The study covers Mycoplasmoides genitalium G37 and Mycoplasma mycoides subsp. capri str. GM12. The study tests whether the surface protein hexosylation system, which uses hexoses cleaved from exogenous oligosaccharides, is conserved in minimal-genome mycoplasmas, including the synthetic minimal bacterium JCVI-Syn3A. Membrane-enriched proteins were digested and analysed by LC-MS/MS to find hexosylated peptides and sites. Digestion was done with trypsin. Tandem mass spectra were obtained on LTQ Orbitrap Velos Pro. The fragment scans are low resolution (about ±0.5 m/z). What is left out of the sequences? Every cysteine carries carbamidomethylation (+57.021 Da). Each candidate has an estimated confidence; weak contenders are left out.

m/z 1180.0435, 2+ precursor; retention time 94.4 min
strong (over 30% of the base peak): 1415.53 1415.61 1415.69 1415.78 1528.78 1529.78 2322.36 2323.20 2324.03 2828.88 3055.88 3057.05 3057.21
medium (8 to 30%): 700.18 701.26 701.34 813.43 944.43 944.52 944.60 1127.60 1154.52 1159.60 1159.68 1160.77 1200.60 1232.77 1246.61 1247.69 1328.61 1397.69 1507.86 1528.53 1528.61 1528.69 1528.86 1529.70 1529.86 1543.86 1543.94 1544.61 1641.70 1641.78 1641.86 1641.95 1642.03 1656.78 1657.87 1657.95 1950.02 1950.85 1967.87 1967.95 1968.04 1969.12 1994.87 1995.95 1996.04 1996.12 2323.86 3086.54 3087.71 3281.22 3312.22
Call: SLTSDDVIISGASCTTNCLTPF
Conf.: 90%
Could also be: none found
PTMs: only the fixed ones; Share of listed intensity explained: 24%; Backbone bonds with an ion: 8 of 21; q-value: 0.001; Protein match: Glyceraldehyde-3-phosphate dehydrogenase (gap, A0AAE2EJ88)
Matched peaks: 1415.61 = y(13); 1528.78 = y(14); 1995.95 = b(19); 1246.61 = b(13); 1641.86 = y(15); 1968.04 = a(19); 1200.60 = y(10); 701.34 = b(7)-NH3; 1159.68 = b(12); 944.43 = b(9); 1507.86 = b(15); 1160.77 = b(12) 13C; 813.43 = b(8)-H2O; 1397.69 = y(13)-H2O; 1247.69 = b(13) 13C; 1328.61 = y(12)